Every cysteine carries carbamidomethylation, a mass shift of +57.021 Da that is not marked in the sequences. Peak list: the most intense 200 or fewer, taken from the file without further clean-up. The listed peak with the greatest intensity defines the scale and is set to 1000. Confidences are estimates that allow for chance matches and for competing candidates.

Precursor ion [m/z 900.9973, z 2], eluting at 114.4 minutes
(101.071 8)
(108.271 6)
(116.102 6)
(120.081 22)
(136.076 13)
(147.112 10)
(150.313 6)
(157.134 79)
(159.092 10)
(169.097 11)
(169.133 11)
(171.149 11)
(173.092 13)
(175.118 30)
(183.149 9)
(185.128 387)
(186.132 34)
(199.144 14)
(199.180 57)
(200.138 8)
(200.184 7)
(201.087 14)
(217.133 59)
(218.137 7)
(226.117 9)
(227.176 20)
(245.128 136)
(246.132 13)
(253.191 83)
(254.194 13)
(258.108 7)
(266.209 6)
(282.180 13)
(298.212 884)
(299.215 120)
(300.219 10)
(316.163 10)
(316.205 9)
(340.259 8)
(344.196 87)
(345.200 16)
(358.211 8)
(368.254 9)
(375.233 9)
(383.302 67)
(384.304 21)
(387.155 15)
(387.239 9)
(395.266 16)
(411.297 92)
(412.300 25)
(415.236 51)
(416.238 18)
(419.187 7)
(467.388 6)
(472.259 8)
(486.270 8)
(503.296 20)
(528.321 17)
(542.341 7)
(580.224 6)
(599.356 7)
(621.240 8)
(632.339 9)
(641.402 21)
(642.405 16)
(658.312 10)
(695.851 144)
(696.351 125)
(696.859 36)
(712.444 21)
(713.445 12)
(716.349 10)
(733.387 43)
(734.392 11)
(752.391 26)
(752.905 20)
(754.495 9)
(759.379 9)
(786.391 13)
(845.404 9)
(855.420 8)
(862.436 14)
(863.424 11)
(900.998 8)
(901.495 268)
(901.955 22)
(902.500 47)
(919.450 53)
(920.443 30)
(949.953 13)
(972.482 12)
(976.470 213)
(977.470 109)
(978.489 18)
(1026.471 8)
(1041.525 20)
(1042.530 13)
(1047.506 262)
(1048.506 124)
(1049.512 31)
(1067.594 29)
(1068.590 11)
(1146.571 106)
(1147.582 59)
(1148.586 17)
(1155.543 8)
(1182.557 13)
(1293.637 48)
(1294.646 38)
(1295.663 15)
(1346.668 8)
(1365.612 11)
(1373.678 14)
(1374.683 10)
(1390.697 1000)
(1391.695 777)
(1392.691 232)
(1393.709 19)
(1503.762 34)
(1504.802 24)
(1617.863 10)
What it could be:
1. AILIPFVAGGETEQTVR	0.99
Modified residues: none
Chemical formula: C81H133N21O25
Monoisotopic mass: 1799.9781 Da
Mass error: +1.1 ppm
Matched intensity: 84%
Backbone bonds with an ion: 14 of 16
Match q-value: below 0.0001
Observed mass: 1799.980 Da
Fragment matches:
101.071  imm(Q)
120.081  imm(F)
157.134  a2
175.118  y1
185.128  b2
186.132  b2 M+1
199.180  int. IL-CO
200.184  int. IL-CO M+1
217.133  int. PF-CO
218.137  int. PF-CO M+1
227.176  int. IL
245.128  int. PF
246.132  int. PF M+1
258.108  int. EQ
298.212  b3
299.215  b3 M+1
300.219  b3 M+2
340.259  int. ILI
344.196  int. PFV
345.200  int. PFV M+1
358.211  y3-NH3
375.233  y3
383.302  a4
384.304  a4 M+1
411.297  b4
412.300  b4 M+1
415.236  int. PFVA
416.238  int. PFVA M+1
472.259  int. PFVAG
486.270  y4-NH3
503.296  y4
632.339  y5
695.851  y13^2
696.351  y13^2 M+1
696.859  y13^2 M+2
716.349  y6-NH3
733.387  y6
734.392  y6 M+1
752.391  y14^2
754.495  b7
845.404  y7-NH3
862.436  y7
900.998  p^2
919.450  y8
976.470  y9
977.470  y9 M+1
1047.506  y10
1048.506  y10 M+1
1049.512  y10 M+2
1146.571  y11
1147.582  y11 M+1
1148.586  y11 M+2
1293.637  y12
1294.646  y12 M+1
1373.678  y13-NH3
1374.683  y13-NH3 M+1
1390.697  y13
1391.695  y13 M+1
1392.691  y13 M+2
1503.762  y14

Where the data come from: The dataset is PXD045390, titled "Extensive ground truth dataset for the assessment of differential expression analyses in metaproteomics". The protein sample was treated with trypsin for digestion. Data were collected with HCD fragmentation on Orbitrap Exploris 480.